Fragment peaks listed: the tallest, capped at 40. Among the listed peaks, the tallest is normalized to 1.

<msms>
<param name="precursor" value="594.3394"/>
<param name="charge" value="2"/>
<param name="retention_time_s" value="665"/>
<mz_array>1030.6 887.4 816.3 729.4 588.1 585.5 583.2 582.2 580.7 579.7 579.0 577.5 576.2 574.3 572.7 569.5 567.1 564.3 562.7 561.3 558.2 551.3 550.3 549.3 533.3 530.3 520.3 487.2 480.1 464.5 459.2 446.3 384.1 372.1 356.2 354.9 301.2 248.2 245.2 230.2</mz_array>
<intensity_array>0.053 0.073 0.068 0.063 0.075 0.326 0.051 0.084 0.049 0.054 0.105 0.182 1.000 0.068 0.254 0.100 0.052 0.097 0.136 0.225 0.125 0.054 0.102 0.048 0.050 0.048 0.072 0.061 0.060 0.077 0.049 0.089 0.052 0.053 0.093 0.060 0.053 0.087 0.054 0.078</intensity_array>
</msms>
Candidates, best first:
1. [+229.1629]-AAGGSGVGGK[+42.0106]R | 0.90
Calculated monoisotopic mass: 1186.6621 Da
Error: +1.8 ppm
Matched intensity: 19%
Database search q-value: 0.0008
Protein: Ribosome biogenesis protein NOP53 (NOP53, Q9NZM5)
Location: 2-12
Protein's organism: Homo sapiens
Precursor neutral mass: 1186.664 Da
Stretches of unproven order: G3-G6, G8-R11
Explained peaks: 301.2 b1 | 372.1 b2 | 384.1 y3-H2O | 459.2 y4 | 558.2 y5 | 585.5 prec-H2O++ | 729.4 b7 | 816.3 y9 | 887.4 y10

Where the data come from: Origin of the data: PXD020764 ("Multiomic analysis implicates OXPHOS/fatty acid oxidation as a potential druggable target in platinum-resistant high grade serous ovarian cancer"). Source organism: Homo sapiens. Sample conditions: material: cells; health: high grade serous ovarian cancer; extract: acetyl-lysine peptide enrichment (acetylome); multiplexed conditions: cell line pairs (platinum-sensitive and resistant), carboplatin 8 h, 24 h or vehicle, plus bridge channel. The sample was digested using trypsin. Instrument: Orbitrap Fusion, CID. Fragment tolerance: 0.5 m/z.